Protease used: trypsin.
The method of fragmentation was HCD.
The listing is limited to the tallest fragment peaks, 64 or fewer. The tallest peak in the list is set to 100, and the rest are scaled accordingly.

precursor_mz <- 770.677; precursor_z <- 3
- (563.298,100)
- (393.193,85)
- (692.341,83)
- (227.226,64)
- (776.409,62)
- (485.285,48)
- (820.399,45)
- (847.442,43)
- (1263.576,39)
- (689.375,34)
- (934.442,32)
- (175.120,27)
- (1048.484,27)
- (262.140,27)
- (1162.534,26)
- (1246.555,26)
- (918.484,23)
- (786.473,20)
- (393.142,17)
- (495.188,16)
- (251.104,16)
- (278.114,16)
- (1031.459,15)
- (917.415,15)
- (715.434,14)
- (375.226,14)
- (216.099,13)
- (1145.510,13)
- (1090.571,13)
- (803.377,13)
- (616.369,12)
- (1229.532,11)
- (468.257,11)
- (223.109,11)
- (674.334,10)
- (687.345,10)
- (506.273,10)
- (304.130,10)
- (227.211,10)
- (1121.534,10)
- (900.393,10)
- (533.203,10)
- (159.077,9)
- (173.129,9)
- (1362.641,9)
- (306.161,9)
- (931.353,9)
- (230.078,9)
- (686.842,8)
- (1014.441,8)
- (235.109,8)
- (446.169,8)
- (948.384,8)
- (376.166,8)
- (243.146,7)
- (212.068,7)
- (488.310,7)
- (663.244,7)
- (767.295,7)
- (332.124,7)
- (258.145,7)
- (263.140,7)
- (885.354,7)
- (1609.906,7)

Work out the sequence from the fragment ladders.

The precursor at m/z 770.677, charge 3+, has a neutral mass of 2309.009 Da.

y series read C-terminus first; origin at water plus a proton (19.018):
y1 175.120: +156.102 = R
y2 306.161: +131.041 = M
y3 393.193: +87.032 = S
y4 506.273: +113.080 = L/I
y5 563.298: +57.025 = G
y6 692.341: +129.043 = E
y7 820.399: +128.058 = Q
y8 934.442: +114.043 = N
y9 1048.484: +114.042 = N
y10 1162.534: +114.050 = N
y11 1263.576: +101.042 = T
y12 1362.641: +99.065 = V
Last y -> MH+ (whole peptide): 947.38 = a stretch of undetermined residues

b ions: N-terminus first, starting mass one proton (1.007):
b2 159.077: +158.070 = possibly A + S, or G + T
b ion 948.384: +789.307 = a stretch of undetermined residues

These singly charged ions give only part of the sequence: <158.070><789.307>VTNNNQEGLSMR. Mass does not tell L from I, so L stands for either.

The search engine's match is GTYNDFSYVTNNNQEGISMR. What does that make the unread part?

- GT: calculated 158.069, observed 158.070
- YNDFSY: calculated 789.297, observed 789.307
The peptide's calculated mass is 2309.002 Da.

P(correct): 0.99
Annotated peaks: {"b2": 159.077, "y1": 175.120, "internal TN": 216.099, "internal SY-CO": 223.109, "internal ND": 230.078, "internal FS": 235.109, "internal SY": 251.104, "internal GIS": 258.145, "internal YV": 263.140, "internal YN": 278.114, "b3-H2O": 304.130, "y2": 306.161, "y3-NH3": 376.166, "internal YND": 393.142, "y3": 393.193, "y4": 506.273, "b5-H2O": 533.203, "y5": 563.298, "y6-H2O": 674.334, "y6": 692.341, "b7-H2O": 767.295, "y7-NH3": 803.377, "y7": 820.399, "y8-NH3": 917.415, "b8-NH3": 931.353, "y8": 934.442, "b8": 948.384, "y9-NH3": 1031.459, "y9": 1048.484, "y10-NH3": 1145.510, "y10": 1162.534, "y11-NH3": 1246.555, "y11": 1263.576, "y12": 1362.641}